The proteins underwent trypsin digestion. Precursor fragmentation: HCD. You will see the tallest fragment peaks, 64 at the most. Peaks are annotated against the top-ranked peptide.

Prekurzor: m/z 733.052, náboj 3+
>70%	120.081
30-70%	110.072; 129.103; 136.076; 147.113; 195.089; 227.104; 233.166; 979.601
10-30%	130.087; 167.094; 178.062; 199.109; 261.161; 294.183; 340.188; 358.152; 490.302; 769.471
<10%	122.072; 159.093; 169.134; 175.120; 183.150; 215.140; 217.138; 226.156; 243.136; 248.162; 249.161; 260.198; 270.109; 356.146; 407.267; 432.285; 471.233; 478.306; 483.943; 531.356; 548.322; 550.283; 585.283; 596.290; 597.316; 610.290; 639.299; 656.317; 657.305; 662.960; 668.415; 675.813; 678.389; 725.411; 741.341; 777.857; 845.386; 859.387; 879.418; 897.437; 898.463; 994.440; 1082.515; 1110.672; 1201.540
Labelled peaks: immonium F (120.081); y1-H2O (129.103); y1 (147.113); immonium Y (136.076); b10-NH3 (979.601); y1-NH3 (130.087); b4-NH3(2+) (199.109); b10-NH3(2+) (490.302); y7 (741.341); y11 (1201.540); b5(2+) (243.136)
Peptide call: KGEVALLTIAPEYAFGSSESK
Match confidence: about even, 50%
Close rivals: something else (about even, 50%)